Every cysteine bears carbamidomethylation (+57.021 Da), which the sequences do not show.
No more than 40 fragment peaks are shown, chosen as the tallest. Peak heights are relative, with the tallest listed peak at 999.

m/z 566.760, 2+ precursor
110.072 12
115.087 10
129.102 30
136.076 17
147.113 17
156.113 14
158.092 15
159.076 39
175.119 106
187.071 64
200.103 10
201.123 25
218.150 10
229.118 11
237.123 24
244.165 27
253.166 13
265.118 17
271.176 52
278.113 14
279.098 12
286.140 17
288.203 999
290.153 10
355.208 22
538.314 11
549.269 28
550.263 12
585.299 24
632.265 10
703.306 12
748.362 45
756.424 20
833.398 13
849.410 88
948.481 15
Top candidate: QLEEAEEER
Assignment confidence: low, 60%
Also possible: none of these - low, 40%
Neutral mass: 1131.505 Da
Fragment matches: 158.092 y1-17, 175.119 y1

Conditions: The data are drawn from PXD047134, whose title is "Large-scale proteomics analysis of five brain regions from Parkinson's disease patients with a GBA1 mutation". Derived from Homo sapiens. Conditions of this sample: material: brain tissue; clinical group: idiopathic Parkinson's disease. Peptides were generated by digestion with trypsin. The instrument in this experiment was Q Exactive HF; ions were fragmented by HCD.